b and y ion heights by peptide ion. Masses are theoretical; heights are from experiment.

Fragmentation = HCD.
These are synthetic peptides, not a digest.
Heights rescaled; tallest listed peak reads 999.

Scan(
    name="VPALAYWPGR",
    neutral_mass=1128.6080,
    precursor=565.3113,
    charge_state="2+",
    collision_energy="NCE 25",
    productMz=np.array([197.128, 268.166, 329.193, 381.250, 452.287, 515.273, 515.777, 615.350, 678.336, 749.373, 801.429, 862.457, 933.494, 1030.547]),
    y=np.array([120, 130, 130, 120, 110, 180, 999, 40, 340, 430, 30, 240, 290, 90]),
    assignment=["b(2)", "b(3)", "y(3)", "b(4)", "b(5)", "y(4)", "y(9)^2+", "b(6)", "y(5)", "y(6)", "b(7)", "y(7)", "y(8)", "y(9)"]
)

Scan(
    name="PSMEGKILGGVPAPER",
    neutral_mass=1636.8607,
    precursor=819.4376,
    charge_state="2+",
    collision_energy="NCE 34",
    productMz=np.array([175.119, 185.092, 316.133, 401.214, 445.175, 472.251, 502.197, 568.843, 569.304, 630.292, 668.373, 727.395, 743.376, 770.911, 782.416, 856.460, 895.500, 913.481, 970.503, 1008.584, 1069.571, 1136.679, 1193.700, 1322.743, 1453.783, 1540.815]),
    y=np.array([230, 220, 130, 140, 240, 20, 50, 20, 529, 290, 50, 40, 190, 40, 869, 100, 999, 30, 30, 709, 70, 130, 400, 160, 30, 40]),
    assignment=["y(1)", "b(2)", "b(3)", "y(3)", "b(4)", "y(4)", "b(5)", "y(11)^2+", "y(5)", "b(6)", "y(6)", "y(14)^2+", "b(7)", "y(15)^2+", "y(8)", "b(8)", "y(9)", "b(9)", "b(10)", "y(10)", "b(11)", "y(11)", "y(12)", "y(13)", "y(14)", "y(15)"]
)

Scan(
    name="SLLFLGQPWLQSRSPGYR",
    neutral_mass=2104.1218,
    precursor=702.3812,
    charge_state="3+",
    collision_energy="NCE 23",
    productMz=np.array([201.123, 314.207, 461.276, 475.744, 574.360, 631.381, 673.852, 737.881, 759.440, 766.392, 822.934, 896.468, 953.010]),
    y=np.array([200, 240, 150, 10, 100, 20, 370, 130, 30, 999, 569, 559, 220]),
    assignment=["b(2)", "b(3)", "b(4)", "y(8)^2+", "b(5)", "b(6)", "y(11)^2+", "y(12)^2+", "b(7)", "y(13)^2+", "y(14)^2+", "y(15)^2+", "y(16)^2+"]
)